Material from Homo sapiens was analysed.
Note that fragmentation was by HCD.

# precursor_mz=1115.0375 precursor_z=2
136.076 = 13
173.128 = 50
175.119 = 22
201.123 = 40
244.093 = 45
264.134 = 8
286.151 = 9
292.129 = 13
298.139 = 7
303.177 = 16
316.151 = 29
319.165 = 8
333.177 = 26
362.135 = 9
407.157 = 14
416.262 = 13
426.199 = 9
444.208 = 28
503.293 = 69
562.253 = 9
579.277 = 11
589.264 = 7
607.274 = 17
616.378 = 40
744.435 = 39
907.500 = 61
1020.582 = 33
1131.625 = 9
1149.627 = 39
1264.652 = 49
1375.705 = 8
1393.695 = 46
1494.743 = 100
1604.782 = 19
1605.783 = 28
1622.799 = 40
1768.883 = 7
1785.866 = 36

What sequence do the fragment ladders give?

In neutral form, the 2+ precursor at m/z 1115.0375 has a mass of 2228.060 Da.

Take water plus a proton (19.018) as the start and read the y series from the C-terminus:
y1 175.119: +156.101 = R
y2 303.177: +128.058 = Q
y3 416.262: +113.085 = L/I
y4 503.293: +87.031 = S
y5 616.378: +113.085 = L/I
y6 744.435: +128.057 = Q
y7 907.500: +163.065 = Y
y8 1020.582: +113.082 = L/I
y9 1149.627: +129.045 = E
y10 1264.652: +115.025 = D
y11 1393.695: +129.043 = E
y12 1494.743: +101.048 = T
y13 1622.799: +128.056 = Q
y14 1785.866: +163.067 = Y
What remains between the final y ion and the whole peptide (MH+)? 443.20 = an unread stretch

b-ion ladder, read starting at the N-terminus, from a single proton (1.007):
b2 201.123: +200.116 = maybe L/I + S, or T + V; order not shown
b3 316.151: +115.028 = D
b4 444.208: +128.057 = Q
b5 607.274: +163.066 = Y

These singly charged ions give only part of the sequence: (200.116 Da)DQYQTEDELYQLSLQR. Any L could be I.

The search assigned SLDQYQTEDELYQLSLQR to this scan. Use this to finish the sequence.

200.116 Da is SL, whose residues add up to 200.116.
Calculated mass 2228.060 Da; observed 2228.060 Da.

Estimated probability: 99%
Matched peaks: 175.119 [y1], 303.177 [y2], 416.262 [y3], 503.293 [y4], 616.378 [y5], 744.435 [y6], 907.500 [y7], 1020.582 [y8], 1149.627 [y9], 1264.652 [y10], 1393.695 [y11], 1494.743 [y12], 1622.799 [y13], 1785.866 [y14], 201.123 [b2], 316.151 [b3], 444.208 [b4], 607.274 [b5], 286.151 [y2-NH3], 1131.625 [y9-H2O], 1604.782 [y13-H2O], 1605.783 [y13-NH3], 298.139 [b3-H2O], 426.199 [b4-H2O], 589.264 [b5-H2O], 173.128 [a2], 579.277 [a5], 244.093 [internal-DQ], 264.134 [internal-QY-CO], 292.129 [internal-QY], 407.157 [internal-DQY], 136.076 [immonium Y]